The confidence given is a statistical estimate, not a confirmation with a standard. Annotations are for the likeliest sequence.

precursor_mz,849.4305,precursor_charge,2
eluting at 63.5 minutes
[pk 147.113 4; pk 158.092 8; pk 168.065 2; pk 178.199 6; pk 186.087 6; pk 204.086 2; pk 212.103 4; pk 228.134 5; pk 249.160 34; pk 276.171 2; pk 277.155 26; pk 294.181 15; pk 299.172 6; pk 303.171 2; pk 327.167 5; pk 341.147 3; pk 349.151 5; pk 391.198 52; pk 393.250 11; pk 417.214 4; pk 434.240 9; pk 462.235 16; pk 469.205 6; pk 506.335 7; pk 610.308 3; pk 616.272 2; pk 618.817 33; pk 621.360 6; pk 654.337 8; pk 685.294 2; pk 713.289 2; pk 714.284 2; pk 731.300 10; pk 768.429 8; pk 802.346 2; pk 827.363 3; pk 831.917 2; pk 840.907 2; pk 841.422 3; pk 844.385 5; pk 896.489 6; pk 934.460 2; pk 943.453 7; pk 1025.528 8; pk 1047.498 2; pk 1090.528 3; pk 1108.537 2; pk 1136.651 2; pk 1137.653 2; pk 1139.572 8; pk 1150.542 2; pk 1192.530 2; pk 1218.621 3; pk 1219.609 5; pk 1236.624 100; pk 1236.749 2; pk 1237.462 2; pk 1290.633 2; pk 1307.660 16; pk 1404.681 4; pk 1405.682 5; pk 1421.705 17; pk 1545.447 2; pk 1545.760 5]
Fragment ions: 147.11: y1 +K, 294.18: y2 +F, 393.25: y3 +V, 506.34: y4 +I, 621.36: y5 +D, 768.43: y6 +F, 896.49: y7 +Q, 1025.53: y8 +E, 1139.57: y9 +N, 1236.62: y10 +P, 618.82: y10²⁺, 1307.66: y11 +A, 654.34: y11²⁺, 1421.71: y12 +N, 277.16: b2 +YL, 391.20: b3 +N, 462.24: b4 +A, 1192.53: b10, 1404.68: b12 +IV, 276.17: y2-H2O, 1218.62: y10-H2O, 1219.61: y10-NH3, 610.31: y10-NH3²⁺, 1290.63: y11-NH3, 249.16: a2, 434.24: a4, 158.09: int(NA-CO), 186.09: int(NA), 212.10: int(PN), 228.13: int(LN), 299.17: int(LNA), 341.15: int(PNE), 469.21: int(PNEQ), 616.27: int(PNEQF), 731.30: int(PNEQFD), 1405.68: b12 isotope
Sequence: YLNAPNEQFDIVFK
How sure: 0.99
Close rivals: none
Mods: none
Molecular formula: C80H116N18O23
Theoretical neutral mass: 1696.8461 Da
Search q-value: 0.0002
Measured neutral mass: 1696.846 Da
Order not fixed by the main ion series: Y1-L2

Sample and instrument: The sample was prepared from Physcomitrium patens. Conditions of this sample: material: gametophore; extract: endogenous peptides. No protease step here; the peptides were measured undigested. Spectra from Q Exactive HF, fragmentation method HCD.